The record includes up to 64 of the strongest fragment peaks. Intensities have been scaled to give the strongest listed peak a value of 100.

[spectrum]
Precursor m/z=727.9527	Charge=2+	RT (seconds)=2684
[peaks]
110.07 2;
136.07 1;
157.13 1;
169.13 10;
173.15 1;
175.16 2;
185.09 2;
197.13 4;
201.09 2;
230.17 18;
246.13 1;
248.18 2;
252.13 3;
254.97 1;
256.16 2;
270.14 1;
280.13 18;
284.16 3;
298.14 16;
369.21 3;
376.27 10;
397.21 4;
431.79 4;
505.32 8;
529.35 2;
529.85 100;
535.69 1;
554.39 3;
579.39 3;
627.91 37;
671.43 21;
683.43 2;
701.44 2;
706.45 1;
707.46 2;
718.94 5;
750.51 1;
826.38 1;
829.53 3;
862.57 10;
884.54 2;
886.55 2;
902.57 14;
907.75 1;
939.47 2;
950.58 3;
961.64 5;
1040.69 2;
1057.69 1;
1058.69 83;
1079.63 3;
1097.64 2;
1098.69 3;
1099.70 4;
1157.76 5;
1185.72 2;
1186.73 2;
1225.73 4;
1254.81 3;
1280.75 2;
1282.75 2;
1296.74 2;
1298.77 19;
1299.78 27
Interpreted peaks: y1 +K(+229.16) (376.27), y2 +E (505.32), y3 +K(+229.16) (862.57), y4 +V (961.64), y5 +P (1058.69), y5²⁺ (529.85), y6 +V (1157.76), y6²⁺ (579.39), y7 +P (1254.81), y7²⁺ (627.91), y8²⁺ +S (671.43), b2 +(+42.01)-AS (201.09), b3 +P (298.14), b4 +V (397.21), b7 +PVK(+229.16) (950.58), b8 +E (1079.63), y5-H2O (1040.69), b3-H2O (280.13), a3 (270.14), a4 (369.21), prec-H2O²⁺ (718.94), int. PV-CO (169.13), int. SP (185.09), int. PV (197.13), int. SPV (284.16), int. PVK(+229.16) (554.39), int. PVK(+229.16)E (683.43), int. PVPVK(+229.16) (750.51), tag ion (230.17)
Leading candidate: (+42.01)-ASPVPVK(+229.16)EK(+229.16)
Match confidence: high, 99%
Other possibilities: -
Modifications: acetylation on the N-terminus, a TMT 6/10/11-plex tag on K7 and a TMT 6/10/11-plex tag on K9 | Molecular formula: C61[13C]8H117N13[15N]2O18 | Calculated mass: 1453.8910 Da | Bond coverage: 8 of 8 | Observed mass: 1453.891 Da

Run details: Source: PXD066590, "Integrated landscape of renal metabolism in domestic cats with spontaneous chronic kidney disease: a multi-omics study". The sample derives from Felis catus. Experimental condition: material: kidney cortex. Protein digestion was performed with trypsin. Measured on Orbitrap Fusion Lumos.